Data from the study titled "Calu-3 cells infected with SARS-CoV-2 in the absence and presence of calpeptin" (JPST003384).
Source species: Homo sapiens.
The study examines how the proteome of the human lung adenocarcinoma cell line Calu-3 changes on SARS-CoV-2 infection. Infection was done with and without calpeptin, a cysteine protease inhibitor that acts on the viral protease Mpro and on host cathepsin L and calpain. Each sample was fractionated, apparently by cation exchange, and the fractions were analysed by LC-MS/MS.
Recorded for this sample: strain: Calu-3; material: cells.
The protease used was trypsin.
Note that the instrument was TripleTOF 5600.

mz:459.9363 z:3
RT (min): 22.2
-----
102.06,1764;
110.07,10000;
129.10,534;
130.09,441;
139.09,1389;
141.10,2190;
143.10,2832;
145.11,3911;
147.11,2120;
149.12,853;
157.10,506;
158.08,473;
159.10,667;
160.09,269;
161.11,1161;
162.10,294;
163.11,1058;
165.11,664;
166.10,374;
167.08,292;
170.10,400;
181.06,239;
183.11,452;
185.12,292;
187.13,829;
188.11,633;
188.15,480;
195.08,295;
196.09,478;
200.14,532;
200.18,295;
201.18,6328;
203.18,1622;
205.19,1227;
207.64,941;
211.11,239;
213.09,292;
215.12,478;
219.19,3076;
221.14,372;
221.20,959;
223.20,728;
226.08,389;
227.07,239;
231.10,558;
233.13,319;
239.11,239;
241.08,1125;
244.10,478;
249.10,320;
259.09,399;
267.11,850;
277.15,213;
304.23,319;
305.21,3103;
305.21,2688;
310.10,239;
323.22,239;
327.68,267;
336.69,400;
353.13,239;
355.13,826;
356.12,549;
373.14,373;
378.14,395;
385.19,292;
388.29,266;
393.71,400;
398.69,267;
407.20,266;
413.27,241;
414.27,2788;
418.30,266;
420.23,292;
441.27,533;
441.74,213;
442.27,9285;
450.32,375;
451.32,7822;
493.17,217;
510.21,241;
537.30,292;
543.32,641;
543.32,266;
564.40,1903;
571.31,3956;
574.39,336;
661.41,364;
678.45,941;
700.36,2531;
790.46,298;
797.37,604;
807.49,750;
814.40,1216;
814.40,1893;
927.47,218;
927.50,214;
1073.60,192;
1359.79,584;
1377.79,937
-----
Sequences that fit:
- [+304.2054]-HEGIADK[+304.2054] [long shot]
- [+304.2054]-HEGLADK[+304.2054] [long shot]
Observed mass: 1376.787 Da
Annotation (best match): y1 451.32; y5 807.49; b1 442.27; b2 571.31; y5-NH3 790.46; b2-H2O++ 277.15; a1 414.27; a2 543.32; precursor 1377.79; immonium E 102.06; immonium H 110.07; cleaved tag 305.21